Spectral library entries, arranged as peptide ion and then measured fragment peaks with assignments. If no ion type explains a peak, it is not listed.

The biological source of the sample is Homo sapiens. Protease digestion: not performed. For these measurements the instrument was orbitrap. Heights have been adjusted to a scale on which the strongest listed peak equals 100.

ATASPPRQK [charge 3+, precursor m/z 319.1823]
MZ 70.066; rel_int 48; label imm(P)
MZ 74.061; rel_int 6; label y1++
MZ 84.081; rel_int 81; label imm(K-NH3)
MZ 129.103; rel_int 54; label y1-H2O
MZ 130.086; rel_int 4; label y1-NH3
MZ 145.097; rel_int 22; label a2
MZ 147.113; rel_int 5; label y1
MZ 155.082; rel_int 6; label b2-H2O
MZ 173.093; rel_int 16; label b2
MZ 304.679; rel_int 4; label y5-NH3++
MZ 528.326; rel_int 23; label y4
MZ 625.377; rel_int 100; label y5
MZ 712.408; rel_int 44; label y6
Confidence: 99%

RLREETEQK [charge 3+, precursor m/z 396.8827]
MZ 84.045; rel_int 10; label imm(E-H2O)
MZ 84.081; rel_int 64; label imm(K-NH3)
MZ 86.097; rel_int 5; label imm(L/I)
MZ 102.055; rel_int 5; label imm(E)
MZ 129.103; rel_int 57; label y1-H2O
MZ 130.087; rel_int 14; label y1-NH3
MZ 147.113; rel_int 12; label y1
MZ 257.160; rel_int 3; label y2-H2O
MZ 258.145; rel_int 5; label y2-NH3
MZ 275.171; rel_int 2; label y2
MZ 342.693; rel_int 3; label b5++
MZ 785.426; rel_int 10; label b6
MZ 886.473; rel_int 19; label a7
MZ 896.454; rel_int 3; label b7-H2O
MZ 914.469; rel_int 53; label b7
MZ 1014.532; rel_int 18; label a8
MZ 1025.503; rel_int 6; label b8-NH3
MZ 1042.521; rel_int 25; label b8
MZ 1188.628; rel_int 100; label parent
Confidence: 99%